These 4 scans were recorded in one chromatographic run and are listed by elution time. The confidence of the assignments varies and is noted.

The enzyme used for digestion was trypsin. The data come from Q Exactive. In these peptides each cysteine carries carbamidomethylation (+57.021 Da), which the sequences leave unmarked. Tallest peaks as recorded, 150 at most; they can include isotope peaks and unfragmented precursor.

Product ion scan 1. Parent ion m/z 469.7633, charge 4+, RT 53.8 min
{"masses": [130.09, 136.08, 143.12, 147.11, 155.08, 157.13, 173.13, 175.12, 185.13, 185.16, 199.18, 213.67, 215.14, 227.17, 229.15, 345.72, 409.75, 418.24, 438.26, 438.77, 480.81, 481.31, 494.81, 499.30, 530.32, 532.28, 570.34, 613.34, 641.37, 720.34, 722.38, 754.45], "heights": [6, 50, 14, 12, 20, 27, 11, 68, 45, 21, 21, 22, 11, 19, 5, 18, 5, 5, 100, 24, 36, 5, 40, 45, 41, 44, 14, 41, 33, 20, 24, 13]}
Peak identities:
175.12 → y1
418.24 → y4
532.28 → y5
720.34 → y7
345.72 → b6(2+)
409.75 → b8(2+)
438.26 → b9(2+)
494.81 → b10(2+)
530.32 → b11(2+)
570.34 → b12-NH3(2+)
155.08 → internal PG
157.13 → internal AI-CO
185.13 → internal AI
199.18 → internal II-CO
227.17 → internal II
438.77 → b9(2+)+i
Sequence: RVAIIHAGGLAPGMNTAAR
Certainty: 75%
Competing matches: RVAILHAGGLAPGMNTAAR - 25%
Observed mass: 1875.024 Da

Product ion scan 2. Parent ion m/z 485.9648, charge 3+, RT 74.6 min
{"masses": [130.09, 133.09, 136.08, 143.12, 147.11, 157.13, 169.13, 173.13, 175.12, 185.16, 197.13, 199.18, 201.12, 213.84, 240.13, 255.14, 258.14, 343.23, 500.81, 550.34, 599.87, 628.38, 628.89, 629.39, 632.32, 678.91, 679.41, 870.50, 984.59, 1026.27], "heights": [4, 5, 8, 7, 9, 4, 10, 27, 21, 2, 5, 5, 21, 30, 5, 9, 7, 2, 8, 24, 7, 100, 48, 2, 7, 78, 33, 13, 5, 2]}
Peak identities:
175.12 → y1
550.34 → y9(2+)
599.87 → y10(2+)
628.38 → y11(2+)
678.91 → y12(2+)
201.12 → b2
258.14 → b3
500.81 → b9(2+)
255.14 → y2-NH3
870.50 → y7-NH3
240.13 → b3-H2O
173.13 → a2
628.89 → y11(2+)+i
629.39 → y11(2+)+2i
679.41 → y12(2+)+i
Sequence: VTGVVLFRQLAPR
Certainty: 99%
Protein match: Extracellular superoxide dismutase [Cu-Zn] (SOD3, P08294) | Species: Homo sapiens | Observed mass: 1454.873 Da

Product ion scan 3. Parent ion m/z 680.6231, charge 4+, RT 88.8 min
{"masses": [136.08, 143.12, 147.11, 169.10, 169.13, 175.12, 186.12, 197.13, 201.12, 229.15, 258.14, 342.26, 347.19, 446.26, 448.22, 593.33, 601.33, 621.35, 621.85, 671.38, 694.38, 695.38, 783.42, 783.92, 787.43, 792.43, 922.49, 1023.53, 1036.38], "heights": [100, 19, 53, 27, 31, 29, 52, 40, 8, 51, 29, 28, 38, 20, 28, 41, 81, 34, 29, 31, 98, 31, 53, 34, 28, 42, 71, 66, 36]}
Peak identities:
147.11 → y1
347.19 → y3
446.26 → y4
593.33 → y5
694.38 → y6
922.49 → y8
1023.53 → y9
186.12 → b2
448.22 → b4
621.35 → b12(2+)
792.43 → b16(2+)
258.14 → y2-H2O
169.10 → b2-NH3
783.42 → b16-H2O(2+)
169.13 → internal VP-CO
197.13 → internal VP
201.12 → internal SL
621.85 → b12(2+)+i
695.38 → y6+i
783.92 → b16-H2O(2+)+i
Sequence: GKFDGLAVRVPTPTGSLTDLTFVAEK
Certainty: 90%
Observed mass: 2718.463 Da

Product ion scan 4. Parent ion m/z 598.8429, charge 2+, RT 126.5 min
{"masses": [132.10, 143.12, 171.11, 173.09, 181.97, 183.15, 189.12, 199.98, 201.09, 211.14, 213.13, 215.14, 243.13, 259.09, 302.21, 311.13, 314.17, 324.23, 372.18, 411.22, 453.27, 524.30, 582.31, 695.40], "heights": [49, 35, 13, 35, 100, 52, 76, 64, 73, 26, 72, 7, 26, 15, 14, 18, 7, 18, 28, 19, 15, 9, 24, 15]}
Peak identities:
132.10 → y1
189.12 → y2
302.21 → y3
201.09 → b2
314.17 → b3
411.22 → b4
524.30 → b5
171.11 → y2-H2O
173.09 → a2
324.23 → internal LPI
372.18 → internal LEE
453.27 → internal ELPI
582.31 → internal PILEE
695.40 → internal PILEEL
Sequence: AELPILEELGL
Certainty: 99%
Observed mass: 1195.671 Da